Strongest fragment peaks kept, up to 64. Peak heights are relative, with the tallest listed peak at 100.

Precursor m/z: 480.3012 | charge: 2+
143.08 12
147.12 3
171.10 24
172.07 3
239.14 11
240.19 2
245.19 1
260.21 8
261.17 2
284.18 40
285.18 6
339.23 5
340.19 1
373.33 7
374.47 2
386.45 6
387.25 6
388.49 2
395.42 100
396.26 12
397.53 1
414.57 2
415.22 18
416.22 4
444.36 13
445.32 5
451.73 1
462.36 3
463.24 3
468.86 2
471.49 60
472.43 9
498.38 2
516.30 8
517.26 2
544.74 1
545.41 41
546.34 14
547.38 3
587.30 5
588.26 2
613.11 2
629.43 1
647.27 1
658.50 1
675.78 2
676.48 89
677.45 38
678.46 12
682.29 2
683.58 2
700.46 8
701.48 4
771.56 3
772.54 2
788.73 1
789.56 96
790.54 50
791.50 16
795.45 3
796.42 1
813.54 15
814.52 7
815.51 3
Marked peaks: {"y1 +K": 147.12, "y2 +L": 260.21, "y3 +L": 373.33, "y4 +A": 444.36, "y5 +T": 545.41, "y6 +M": 676.48, "y7 +L": 789.56, "y7^2": 395.42, "b2 +GL": 171.10, "b3 +L": 284.18, "b4 +M": 415.22, "b5 +T": 516.30, "b6 +A": 587.30, "b7 +L": 700.46, "b8 +L": 813.54, "y7-H2O": 771.56, "b5-H2O": 498.38, "b8-H2O": 795.45, "a2": 143.08, "parent-H2O^2": 471.49, "y3 13C": 374.47, "b4 13C": 416.22, "y4 13C": 445.32, "b5 13C": 517.26, "y5 13C": 546.34, "b6 13C": 588.26, "y6 13C": 677.45, "b7 13C": 701.48, "y7 13C": 790.54, "b8-H2O 13C": 796.42, "b8 13C": 814.52}
Interpretation: GLLMTALLK, probability 0.99
Elemental formula: C44H82N10O11S; Precursor error: -0.7 ppm; Explained intensity: 84%; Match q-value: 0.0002; From protein: Clathrin adaptor alpha/beta/gamma-adaptin appendage Ig-like subdomain domain-containing protein (CHLRE_12g488850v5, A0A2K3D282); Residues: 555-563; Protein's organism: Chlamydomonas reinhardtii; Neutral mass: 958.588 Da; Order not fixed by the main ion series: G1-L2

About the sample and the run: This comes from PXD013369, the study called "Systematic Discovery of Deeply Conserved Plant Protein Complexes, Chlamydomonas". The sample derives from Chlamydomonas reinhardtii. The digest was prepared with trypsin. MS2 resolution: low (0.5 m/z tolerance).